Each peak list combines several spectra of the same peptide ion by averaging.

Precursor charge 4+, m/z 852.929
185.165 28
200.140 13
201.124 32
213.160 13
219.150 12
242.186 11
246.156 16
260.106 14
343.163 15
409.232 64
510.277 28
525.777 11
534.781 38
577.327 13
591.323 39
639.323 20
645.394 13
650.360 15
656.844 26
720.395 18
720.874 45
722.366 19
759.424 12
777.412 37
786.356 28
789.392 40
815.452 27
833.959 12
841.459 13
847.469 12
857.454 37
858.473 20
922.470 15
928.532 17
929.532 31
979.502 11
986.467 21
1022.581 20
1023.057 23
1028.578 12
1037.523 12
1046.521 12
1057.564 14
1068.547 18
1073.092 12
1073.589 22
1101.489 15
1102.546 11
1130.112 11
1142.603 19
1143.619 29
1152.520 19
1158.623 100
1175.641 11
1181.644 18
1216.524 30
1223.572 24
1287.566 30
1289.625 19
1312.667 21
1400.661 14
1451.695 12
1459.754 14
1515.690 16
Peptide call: KSLIAGHMTEIMQLLNLDLADDSLM[+15.9949]ETPHR, probability 0.99
Modified residues: oxidation on M25; Elemental formula: C145H242N40O48S3; Matched intensity: 45%; Bonds covered: 16 of 29; Protein match: GTP cyclohydrolase 1 (folE, P0A6T5); Position in protein: 37-66
Explained peaks: 409.232 = y_3, 510.277 = y_4, 639.323 = y_5, 786.356 = y_6, 986.467 = y_8, 1101.489 = y_9, 1216.524 = y_10, 1287.566 = y_11, 1400.661 = y_12, 1515.690 = y_13, 1068.547 = b_10, 534.781 = b_10(2+), 1181.644 = b_11, 591.323 = b_11(2+), 1312.667 = b_12, 656.844 = b_12(2+), 720.874 = b_13(2+), 777.412 = b_14(2+), 833.959 = b_15(2+), 722.366 = y_6-64, 1152.520 = y_10-64, 1223.572 = y_11-64, 1451.695 = y_13-64, 922.470 = b_9-17, 525.777 = b_10-18(2+), 343.163 = int. NLD

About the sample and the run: The sample comes from Escherichia coli. The peptide ions were fragmented by HCD.